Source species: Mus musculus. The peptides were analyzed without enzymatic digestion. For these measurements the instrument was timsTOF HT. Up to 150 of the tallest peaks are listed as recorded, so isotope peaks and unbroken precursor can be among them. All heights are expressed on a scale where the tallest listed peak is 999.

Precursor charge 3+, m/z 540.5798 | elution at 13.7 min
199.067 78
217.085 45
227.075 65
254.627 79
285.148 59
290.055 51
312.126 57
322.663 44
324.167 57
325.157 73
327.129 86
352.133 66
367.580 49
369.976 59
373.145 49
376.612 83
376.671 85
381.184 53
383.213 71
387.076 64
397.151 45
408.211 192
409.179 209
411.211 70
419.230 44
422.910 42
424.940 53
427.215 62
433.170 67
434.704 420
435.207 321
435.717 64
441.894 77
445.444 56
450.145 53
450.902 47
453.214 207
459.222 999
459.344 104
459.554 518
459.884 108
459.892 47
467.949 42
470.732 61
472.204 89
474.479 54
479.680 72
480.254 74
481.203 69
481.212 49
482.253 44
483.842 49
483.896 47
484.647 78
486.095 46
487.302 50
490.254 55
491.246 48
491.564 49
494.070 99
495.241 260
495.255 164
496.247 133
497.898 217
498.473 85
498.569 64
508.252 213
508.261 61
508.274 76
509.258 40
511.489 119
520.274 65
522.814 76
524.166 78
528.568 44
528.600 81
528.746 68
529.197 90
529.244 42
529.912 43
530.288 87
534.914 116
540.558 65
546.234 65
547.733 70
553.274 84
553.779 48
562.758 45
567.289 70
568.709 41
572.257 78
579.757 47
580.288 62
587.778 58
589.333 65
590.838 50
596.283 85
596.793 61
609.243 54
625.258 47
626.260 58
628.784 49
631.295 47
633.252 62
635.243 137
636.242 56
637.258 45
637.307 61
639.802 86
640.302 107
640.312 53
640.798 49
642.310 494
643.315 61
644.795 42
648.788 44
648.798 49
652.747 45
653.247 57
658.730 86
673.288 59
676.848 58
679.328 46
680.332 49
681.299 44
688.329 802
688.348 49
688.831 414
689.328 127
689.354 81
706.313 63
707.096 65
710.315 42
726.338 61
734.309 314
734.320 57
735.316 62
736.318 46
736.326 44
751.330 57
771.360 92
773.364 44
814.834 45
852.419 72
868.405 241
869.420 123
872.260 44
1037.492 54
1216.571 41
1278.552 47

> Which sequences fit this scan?
- EDPSSHVPEFSSSSK | 0.99

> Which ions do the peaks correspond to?
m/z 217.085: a(2)
m/z 324.167: internal SHV
m/z 327.129: b(6)++
m/z 376.671: b(7)++
m/z 408.211: y(4)
m/z 434.704: y(8)++
m/z 435.207: y(8)++ M+1
m/z 459.222: y(13)+++
m/z 459.554: y(13)+++ M+1
m/z 459.884: y(13)+++ M+2
m/z 459.892: y(13)+++ M+2
m/z 495.241: y(5)
m/z 496.247: y(5) M+1
m/z 508.252: internal PSSHV
m/z 509.258: internal PSSHV M+1
m/z 587.778: y(11)-NH3++
m/z 596.283: y(11)++
m/z 625.258: a(6)
m/z 631.295: y(12)-NH3++
m/z 635.243: b(6)-H2O
m/z 636.242: b(6)-H2O M+1
m/z 639.802: y(12)++
m/z 640.302: y(12)++ M+1
m/z 640.798: y(12)++ M+2
m/z 642.310: y(6)
m/z 643.315: y(6) M+1
m/z 653.247: b(6)
m/z 679.328: y(13)-H2O++
m/z 688.329: y(13)++
m/z 688.831: y(13)++ M+1
m/z 689.328: y(13)++ M+2
m/z 734.309: b(7)-H2O
m/z 735.316: b(7)-H2O M+1
m/z 736.318: b(7)-H2O M+2
m/z 771.360: y(7)
m/z 868.405: y(8)